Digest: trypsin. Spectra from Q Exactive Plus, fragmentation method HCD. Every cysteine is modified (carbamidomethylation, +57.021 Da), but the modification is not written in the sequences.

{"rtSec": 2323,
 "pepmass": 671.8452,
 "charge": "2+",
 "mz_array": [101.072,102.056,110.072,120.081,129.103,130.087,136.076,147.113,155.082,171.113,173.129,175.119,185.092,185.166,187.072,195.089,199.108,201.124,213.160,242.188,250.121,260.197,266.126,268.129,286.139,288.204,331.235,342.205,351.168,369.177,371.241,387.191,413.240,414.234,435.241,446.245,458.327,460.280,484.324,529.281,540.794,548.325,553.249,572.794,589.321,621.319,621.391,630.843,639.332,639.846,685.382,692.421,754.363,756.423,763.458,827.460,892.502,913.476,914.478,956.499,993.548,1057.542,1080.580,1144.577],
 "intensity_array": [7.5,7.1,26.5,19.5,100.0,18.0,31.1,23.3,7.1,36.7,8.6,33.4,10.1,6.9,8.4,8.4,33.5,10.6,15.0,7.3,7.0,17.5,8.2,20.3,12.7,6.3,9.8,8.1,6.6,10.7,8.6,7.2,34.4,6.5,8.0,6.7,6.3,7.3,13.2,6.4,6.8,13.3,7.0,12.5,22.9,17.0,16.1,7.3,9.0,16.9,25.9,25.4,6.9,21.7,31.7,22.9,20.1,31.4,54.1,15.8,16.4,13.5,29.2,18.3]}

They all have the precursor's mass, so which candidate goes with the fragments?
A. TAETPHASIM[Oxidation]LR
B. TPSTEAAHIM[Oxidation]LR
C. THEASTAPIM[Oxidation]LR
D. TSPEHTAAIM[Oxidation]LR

B. b and y ions matched to peaks: 5 for A, 17 for B, 5 for C and 8 for D.

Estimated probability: 0.99
Ion assignments: y1+ 175.12, y2+ 288.20, y3+ 435.24, y4+ 548.33, y5+ 685.38, y6+ 756.42, y7+ 827.46, y7++ 414.23, y8+ 956.50, y9+ 1057.54, y9++ 529.28, y10+ 1144.58, y10++ 572.79, y11++ 621.32, b2+ 199.11, b3+ 286.14, b4+ 387.19, y3-CH4SO+ 371.24, y4-CH4SO+ 484.32, y6-CH4SO+ 692.42, y7-CH4SO+ 763.46, y8-CH4SO+ 892.50, y9-CH4SO+ 993.55, y10-CH4SO+ 1080.58, y10-CH4SO++ 540.79, y11-CH4SO++ 589.32, b3-H2O+ 268.13, b4-H2O+ 369.18, a2+ 171.11, p-CH4SO++ 639.85, imm E 102.06, imm H 110.07